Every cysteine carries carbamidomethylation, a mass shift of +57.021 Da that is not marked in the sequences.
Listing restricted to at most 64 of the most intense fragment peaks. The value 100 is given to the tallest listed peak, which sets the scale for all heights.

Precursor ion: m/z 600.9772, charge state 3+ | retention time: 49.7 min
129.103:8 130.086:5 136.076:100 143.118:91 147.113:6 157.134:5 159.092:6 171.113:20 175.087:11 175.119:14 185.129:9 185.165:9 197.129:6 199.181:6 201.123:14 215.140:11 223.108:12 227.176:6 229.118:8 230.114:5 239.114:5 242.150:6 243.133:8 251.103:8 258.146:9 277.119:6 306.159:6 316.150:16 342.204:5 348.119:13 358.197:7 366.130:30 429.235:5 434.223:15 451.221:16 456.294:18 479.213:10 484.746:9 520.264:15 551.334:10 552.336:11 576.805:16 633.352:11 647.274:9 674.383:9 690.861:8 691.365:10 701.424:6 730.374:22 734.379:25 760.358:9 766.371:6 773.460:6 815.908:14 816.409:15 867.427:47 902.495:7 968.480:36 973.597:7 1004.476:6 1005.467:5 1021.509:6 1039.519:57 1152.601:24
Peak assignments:
136.076 imm(Y)
143.118 a2
157.134 int(IA-28)
171.113 b2
185.129 int(IA)
199.181 int(II-28)
201.123 int(DI-28)
223.108 int(YS-28)
227.176 int(II)
229.118 int(DI)
239.114 int(TH)
243.133 y2-18
251.103 int(YS)
316.150 int(SDI)
342.204 int(DII)
348.119 int(YSD-18)
358.197 y3
366.130 int(YSD)
429.235 int(SDII)
434.223 y7(2+)
479.213 int(IYSD)
484.746 y8(2+)
520.264 y9(2+)
576.805 y10(2+)
633.352 y11(2+)
690.861 y12(2+)
691.365 y12(2+) M+1
730.374 y6
734.379 y13(2+)
815.908 y14(2+)
816.409 y14(2+) M+1
867.427 y7
968.480 y8
1021.509 y9-18
1039.519 y9
1152.601 y10
Candidate: GIYSDIIATHESRPEI (prob. 0.99)
Chemical formula: C79H125N21O27 | Monoisotopic mass: 1799.9054 Da | Intensity explained: 75% | Bond coverage: 10 of 15 | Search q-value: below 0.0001 | Observed mass: 1799.910 Da

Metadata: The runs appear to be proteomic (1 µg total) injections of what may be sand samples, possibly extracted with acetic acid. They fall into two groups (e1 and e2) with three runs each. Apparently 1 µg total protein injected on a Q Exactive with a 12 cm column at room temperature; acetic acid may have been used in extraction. Digestion was done with trypsin. Fragmented using HCD.